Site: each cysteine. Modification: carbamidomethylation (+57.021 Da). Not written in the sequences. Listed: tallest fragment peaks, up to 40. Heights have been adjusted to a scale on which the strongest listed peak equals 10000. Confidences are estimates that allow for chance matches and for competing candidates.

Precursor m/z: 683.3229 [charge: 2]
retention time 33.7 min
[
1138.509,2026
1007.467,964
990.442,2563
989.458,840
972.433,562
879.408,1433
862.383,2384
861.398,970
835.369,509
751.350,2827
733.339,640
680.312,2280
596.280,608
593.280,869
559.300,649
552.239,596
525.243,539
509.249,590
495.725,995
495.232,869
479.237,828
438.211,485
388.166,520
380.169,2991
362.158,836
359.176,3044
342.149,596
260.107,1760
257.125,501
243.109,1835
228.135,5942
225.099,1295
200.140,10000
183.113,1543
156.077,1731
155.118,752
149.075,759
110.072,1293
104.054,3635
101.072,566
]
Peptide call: NLMQQASNVHSH, 99%
Modified residues: none
Calculated monoisotopic mass: 1364.6255 Da
Share of listed intensity explained: 89%
Bonds covered: 10 of 11
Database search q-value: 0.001
Measured neutral mass: 1364.631 Da
Peptide ends: one end was not made by the enzyme
Assigned peaks: {"156.077": "y1", "243.109": "y2", "380.169": "y3", "479.237": "y4", "593.280": "y5", "680.312": "y6", "751.350": "y7", "879.408": "y8", "1007.467": "y9", "1138.509": "y10", "228.135": "b2", "359.176": "b3", "225.099": "y2-H2O", "362.158": "y3-H2O", "733.339": "y7-H2O", "861.398": "y8-H2O", "862.383": "y8-NH3", "989.458": "y9-H2O", "990.442": "y9-NH3", "495.232": "y9-H2O^2", "495.725": "y9-NH3^2", "342.149": "b3-NH3", "200.140": "a2", "257.125": "internal-QQ", "260.107": "internal-MQ", "388.166": "internal-MQQ", "438.211": "internal-SNVH", "101.072": "immonium Q", "104.054": "immonium M", "110.072": "immonium H"}

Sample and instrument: The sample material stems from Methanococcus maripaludis. Cell pellets lysed in urea/thiourea, reduced with DTT, alkylated with iodoacetamide, trypsin digested, ZipTip C18 desalted; nanoLC on Acclaim PepMap C18 with label-free DDA on a Q Exactive HF via NanoMate. Sample conditions: strain: JJ (DSM 2067); genome: CP026606; material: cells; medium: McSe medium. Peptides were generated by digestion with trypsin. Fragment ions were generated by HCD.